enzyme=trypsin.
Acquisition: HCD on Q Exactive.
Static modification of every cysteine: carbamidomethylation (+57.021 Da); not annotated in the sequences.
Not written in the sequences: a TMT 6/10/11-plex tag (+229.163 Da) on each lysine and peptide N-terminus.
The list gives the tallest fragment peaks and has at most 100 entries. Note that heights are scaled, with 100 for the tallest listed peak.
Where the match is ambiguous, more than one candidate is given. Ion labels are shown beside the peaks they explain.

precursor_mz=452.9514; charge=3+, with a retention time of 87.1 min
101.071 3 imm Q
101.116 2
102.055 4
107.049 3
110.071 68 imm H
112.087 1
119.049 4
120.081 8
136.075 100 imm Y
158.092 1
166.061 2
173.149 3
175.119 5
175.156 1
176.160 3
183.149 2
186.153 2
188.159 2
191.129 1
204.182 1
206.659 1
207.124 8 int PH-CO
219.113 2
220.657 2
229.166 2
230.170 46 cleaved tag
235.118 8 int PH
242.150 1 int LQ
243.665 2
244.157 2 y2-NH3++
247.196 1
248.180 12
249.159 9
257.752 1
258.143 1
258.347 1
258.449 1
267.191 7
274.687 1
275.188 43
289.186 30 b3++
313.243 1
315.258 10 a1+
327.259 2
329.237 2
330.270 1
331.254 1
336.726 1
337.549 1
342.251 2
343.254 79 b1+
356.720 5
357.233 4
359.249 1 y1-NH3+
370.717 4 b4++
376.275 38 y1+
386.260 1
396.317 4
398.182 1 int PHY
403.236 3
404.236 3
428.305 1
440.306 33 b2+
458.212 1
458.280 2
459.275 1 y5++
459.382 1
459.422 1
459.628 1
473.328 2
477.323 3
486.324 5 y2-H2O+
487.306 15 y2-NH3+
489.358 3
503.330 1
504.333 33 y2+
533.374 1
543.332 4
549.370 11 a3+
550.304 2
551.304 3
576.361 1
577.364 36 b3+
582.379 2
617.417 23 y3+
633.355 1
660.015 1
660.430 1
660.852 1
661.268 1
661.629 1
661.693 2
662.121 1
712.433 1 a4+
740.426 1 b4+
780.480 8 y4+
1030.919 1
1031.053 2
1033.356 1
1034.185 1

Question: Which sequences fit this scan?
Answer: LPHYLQK (near certain)